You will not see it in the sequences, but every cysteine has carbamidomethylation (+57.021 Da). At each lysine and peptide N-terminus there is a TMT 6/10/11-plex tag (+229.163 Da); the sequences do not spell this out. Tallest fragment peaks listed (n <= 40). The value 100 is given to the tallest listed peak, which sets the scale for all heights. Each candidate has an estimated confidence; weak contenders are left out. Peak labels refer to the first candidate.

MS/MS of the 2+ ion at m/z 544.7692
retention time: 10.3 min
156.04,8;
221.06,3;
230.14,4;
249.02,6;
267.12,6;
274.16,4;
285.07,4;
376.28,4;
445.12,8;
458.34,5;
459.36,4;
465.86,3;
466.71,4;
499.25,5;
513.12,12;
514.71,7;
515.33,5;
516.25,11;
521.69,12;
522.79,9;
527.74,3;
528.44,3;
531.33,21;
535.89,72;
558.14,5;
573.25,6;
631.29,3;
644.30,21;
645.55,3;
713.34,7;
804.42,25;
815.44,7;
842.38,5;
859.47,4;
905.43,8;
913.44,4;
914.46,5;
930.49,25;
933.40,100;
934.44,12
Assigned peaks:
m/z 156.04: y(1) +H
m/z 285.07: y(2) +E
m/z 445.12: y(3) +C
m/z 558.14: y(4) +I
m/z 531.33: b(3) +TAE
m/z 644.30: b(4) +I
m/z 804.42: b(5) +C
m/z 933.40: b(6) +E
m/z 267.12: y(2)-H2O
m/z 513.12: b(3)-H2O
m/z 905.43: a(6)
m/z 535.89: parent-H2O^2
m/z 934.44: b(6) 13C
Assignment: TAEICEH (prob. 0.95)
Elemental formula: C42[13C]4H74N11[15N]O16S | Explained intensity: 66% | Cleavages seen: 4 of 6 | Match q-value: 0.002 | Taxon: Escherichia coli | Observed mass: 1087.524 Da | Peptide ends: one end was not made by the enzyme

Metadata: This sample is of Escherichia coli origin. The digesting enzyme was trypsin. These are CID spectra acquired on Orbitrap Fusion. Fragments were measured at unit resolution, so match them within 0.5 m/z.